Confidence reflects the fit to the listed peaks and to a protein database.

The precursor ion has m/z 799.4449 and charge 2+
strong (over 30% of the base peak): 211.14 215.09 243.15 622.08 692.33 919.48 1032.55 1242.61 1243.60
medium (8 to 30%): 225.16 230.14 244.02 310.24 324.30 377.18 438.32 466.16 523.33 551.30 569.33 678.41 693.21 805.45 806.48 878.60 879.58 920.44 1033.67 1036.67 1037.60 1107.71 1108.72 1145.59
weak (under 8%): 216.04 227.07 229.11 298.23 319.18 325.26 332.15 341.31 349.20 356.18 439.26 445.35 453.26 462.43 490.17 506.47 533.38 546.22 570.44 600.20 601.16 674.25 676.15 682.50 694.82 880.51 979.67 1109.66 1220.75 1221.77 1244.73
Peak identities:
y3: 319.18
y4: 466.16
y6: 692.33
y7: 805.45
y8: 919.48
y9: 1032.55
y10: 1145.59
y11: 1242.61
y11++: 622.08
y12++: 678.41
b2: 243.15
b3: 356.18
b4: 453.26
y6-H2O: 674.25
b2-H2O: 225.16
a2: 215.09
a8: 878.60
y6 M+1: 693.21
y7 M+1: 806.48
y8 M+1: 920.44
y9 M+1: 1033.67
y11 M+1: 1243.60
Putative peptide: EIIPIINIPEFGDK [firm, 99%]
Share of listed intensity explained: 65% | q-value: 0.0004 | Residues the ladder does not order: E1-I2, P9-E10, G12-K14

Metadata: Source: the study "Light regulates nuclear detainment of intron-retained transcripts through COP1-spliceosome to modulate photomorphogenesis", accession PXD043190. The sample was taken from Arabidopsis thaliana. Recorded for this sample: genotype: DCS6 overexpression (YFP tag); treatment: immunoprecipitation bait DCS6 (YFP tag). The enzyme used for digestion was trypsin. The instrument in this experiment was Orbitrap Fusion; ions were fragmented by HCD. Expect fragment mass errors of up to 0.5 m/z.